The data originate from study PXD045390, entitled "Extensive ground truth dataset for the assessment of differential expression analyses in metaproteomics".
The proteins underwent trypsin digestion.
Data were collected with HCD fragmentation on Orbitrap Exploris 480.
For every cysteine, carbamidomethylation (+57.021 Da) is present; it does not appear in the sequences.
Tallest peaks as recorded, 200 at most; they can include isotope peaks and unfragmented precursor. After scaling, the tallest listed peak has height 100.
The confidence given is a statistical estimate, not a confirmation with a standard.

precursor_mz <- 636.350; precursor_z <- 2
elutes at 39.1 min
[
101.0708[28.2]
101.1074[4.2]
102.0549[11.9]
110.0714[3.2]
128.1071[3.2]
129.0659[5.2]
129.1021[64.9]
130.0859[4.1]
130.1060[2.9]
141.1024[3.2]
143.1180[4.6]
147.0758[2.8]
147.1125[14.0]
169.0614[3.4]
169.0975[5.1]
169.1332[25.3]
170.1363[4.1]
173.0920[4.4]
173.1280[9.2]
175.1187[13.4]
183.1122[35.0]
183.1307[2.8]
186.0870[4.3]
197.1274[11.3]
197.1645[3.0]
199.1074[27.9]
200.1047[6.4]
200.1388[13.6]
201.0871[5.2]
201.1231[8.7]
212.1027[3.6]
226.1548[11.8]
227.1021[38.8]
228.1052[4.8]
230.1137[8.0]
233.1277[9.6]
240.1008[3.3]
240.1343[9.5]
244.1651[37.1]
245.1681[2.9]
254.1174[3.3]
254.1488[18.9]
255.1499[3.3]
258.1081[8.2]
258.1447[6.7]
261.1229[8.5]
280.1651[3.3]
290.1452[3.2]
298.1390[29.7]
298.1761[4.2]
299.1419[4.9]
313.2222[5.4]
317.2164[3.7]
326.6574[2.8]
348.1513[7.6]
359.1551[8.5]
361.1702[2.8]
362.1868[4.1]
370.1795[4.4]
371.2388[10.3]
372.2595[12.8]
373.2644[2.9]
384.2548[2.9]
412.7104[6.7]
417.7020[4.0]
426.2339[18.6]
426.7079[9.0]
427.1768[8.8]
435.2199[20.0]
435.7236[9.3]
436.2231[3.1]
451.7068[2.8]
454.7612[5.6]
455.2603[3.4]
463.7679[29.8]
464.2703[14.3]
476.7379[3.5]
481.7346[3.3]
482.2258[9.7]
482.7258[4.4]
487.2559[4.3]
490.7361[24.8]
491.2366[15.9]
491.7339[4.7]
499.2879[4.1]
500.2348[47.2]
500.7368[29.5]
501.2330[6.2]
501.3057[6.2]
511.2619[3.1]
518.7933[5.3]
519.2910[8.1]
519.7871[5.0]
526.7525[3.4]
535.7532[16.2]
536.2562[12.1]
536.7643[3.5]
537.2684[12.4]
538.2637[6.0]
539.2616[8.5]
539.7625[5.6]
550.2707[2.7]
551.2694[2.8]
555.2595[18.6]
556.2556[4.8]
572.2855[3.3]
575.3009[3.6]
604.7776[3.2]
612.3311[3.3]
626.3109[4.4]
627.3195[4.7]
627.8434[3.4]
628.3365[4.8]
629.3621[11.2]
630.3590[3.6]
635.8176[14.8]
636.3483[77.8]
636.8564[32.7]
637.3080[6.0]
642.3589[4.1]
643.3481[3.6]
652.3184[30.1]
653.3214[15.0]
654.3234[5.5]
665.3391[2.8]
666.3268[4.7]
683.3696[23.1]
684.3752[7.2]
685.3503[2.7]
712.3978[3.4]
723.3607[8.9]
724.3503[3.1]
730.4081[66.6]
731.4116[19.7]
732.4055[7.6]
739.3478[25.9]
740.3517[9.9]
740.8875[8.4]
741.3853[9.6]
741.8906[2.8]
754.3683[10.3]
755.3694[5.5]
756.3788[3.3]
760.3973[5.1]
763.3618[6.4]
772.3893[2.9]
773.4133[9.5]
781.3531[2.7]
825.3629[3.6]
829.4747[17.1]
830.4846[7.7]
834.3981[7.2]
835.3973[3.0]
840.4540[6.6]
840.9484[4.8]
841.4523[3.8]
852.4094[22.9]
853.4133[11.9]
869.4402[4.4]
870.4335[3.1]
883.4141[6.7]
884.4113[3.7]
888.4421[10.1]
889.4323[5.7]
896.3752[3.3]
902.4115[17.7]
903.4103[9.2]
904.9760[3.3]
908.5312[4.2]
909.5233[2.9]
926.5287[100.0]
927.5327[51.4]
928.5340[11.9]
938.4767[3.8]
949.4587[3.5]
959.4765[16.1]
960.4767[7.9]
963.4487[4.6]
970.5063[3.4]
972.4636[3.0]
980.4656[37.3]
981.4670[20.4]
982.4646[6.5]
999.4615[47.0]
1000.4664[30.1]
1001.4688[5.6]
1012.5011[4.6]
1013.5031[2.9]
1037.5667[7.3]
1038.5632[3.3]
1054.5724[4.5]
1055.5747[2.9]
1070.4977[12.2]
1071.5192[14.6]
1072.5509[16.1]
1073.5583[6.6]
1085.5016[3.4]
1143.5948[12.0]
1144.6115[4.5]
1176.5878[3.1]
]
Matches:
  KAIADGEAAQGIK: 0.90
Molecular formula: C54H94N16O19 | Intensity explained: 17% | Bond coverage: 9 of 12 | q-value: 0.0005 | Neutral mass: 1270.685 Da | Cleavage: one end was not made by the enzyme | Order not shown by the fragments: G6-E7, A8-Q10
Interpreted peaks: y1 = 147.11; y3 = 317.22; y8 = 773.41; y9 = 888.44; y10 = 959.48; y11 = 1072.55; y12 = 1143.59; b2 = 200.14; b3 = 313.22; b5 = 499.29; b7 = 685.35; b11 = 1012.50; y1-H2O = 129.10; y1-NH3 = 130.09; b2-NH3 = 183.11; b8-NH3++ = 370.18; a1 = 101.11; p++ = 636.35; imm Q = 101.07; imm E = 102.05; y1-H2O isotope = 130.11; y10 isotope = 960.48; b11 isotope = 1013.50; y11 isotope = 1073.56